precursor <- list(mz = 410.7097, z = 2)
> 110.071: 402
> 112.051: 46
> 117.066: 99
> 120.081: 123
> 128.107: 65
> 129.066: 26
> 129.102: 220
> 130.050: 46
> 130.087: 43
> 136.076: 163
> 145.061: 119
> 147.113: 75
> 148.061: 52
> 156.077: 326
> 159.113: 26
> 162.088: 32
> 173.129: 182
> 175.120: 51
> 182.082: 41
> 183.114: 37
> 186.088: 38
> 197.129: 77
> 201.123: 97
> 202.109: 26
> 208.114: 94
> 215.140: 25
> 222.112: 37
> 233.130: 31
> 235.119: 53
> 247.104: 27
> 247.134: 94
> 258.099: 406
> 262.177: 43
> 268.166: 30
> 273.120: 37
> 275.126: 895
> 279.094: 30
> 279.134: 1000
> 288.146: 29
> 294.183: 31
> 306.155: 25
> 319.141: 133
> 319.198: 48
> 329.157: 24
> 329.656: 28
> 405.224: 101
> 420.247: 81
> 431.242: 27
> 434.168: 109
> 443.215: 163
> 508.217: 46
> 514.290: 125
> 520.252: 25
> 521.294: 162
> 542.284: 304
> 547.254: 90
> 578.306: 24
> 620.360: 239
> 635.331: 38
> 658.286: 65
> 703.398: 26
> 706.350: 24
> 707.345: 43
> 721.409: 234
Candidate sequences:
1. HHPAVPY, probability 80%
Assigned peaks: {"182.082": "y1+", "279.134": "y2+", "275.126": "b2+", "443.215": "b4+", "222.112": "b4++", "542.284": "b5+", "514.290": "a5+", "197.129": "VP internal", "235.119": "HP internal", "268.166": "PAV internal", "306.155": "HPA internal", "405.224": "HPAV internal", "110.071": "imm H", "136.076": "imm Y"}

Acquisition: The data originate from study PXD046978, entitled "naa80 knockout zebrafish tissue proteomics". The sample analysed here came from Danio rerio. Zebrafish carrying CRISPR knockout alleles of naa80, the actin N-terminal acetyltransferase, were used to test whether Naa80 acetylates actins in vivo. Skeletal muscle, heart and gut from wild-type, heterozygous and homozygous (two allele) adult fish were analysed by shotgun proteomics to read actin N-terminal acetylation status. Conditions of this sample: material: gut; genotype: wild type. The digest was prepared with trypsin. Acquisition: HCD on Orbitrap Exploris 480.